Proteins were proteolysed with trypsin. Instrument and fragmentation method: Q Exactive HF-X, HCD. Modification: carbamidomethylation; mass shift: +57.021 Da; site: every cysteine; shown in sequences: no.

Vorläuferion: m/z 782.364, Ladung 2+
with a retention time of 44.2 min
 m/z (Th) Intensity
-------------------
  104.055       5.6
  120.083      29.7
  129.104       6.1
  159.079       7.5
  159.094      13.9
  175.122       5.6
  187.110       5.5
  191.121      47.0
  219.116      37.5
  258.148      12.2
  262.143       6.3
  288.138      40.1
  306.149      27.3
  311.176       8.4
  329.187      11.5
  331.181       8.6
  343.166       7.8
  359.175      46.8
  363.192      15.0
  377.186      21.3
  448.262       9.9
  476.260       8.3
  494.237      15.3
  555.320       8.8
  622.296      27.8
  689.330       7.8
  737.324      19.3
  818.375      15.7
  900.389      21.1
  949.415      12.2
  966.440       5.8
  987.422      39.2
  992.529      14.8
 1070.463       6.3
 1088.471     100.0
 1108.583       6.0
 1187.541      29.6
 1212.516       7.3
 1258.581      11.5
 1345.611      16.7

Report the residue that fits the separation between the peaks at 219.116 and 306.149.
Gap 87.033: serine (S), residue mass 87.032.

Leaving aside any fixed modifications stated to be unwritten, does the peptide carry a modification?
Nope.

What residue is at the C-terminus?
K (lysine).

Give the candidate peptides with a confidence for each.
AFSAVTSYDGAMTDK - very high

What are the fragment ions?
immonium M (104.055) | immonium F (120.083) | y1-H2O (129.104) | internal-SA (159.079) | a2 (191.121) | b2 (219.116) | internal-SAV (258.148) | y2 (262.143) | b3-H2O (288.138) | b3 (306.149) | b4-H2O (359.175) | y3 (363.192) | b4 (377.186) | a5 (448.262) | b5 (476.260) | y4 (494.237) | y6 (622.296) | y7 (737.324) | y8 (900.389) | y9 (987.422) | y10-H2O (1070.463) | y10 (1088.471) | y11 (1187.541) | y12 (1258.581) | y13 (1345.611)
Probably co-isolated: IGETHDGGAQMDWMEQEQER [z=3] - y1 (175.122) | y5 (689.330) | y6 (818.375) | y7 (949.415) | b10 (966.440) | b12 (1212.516)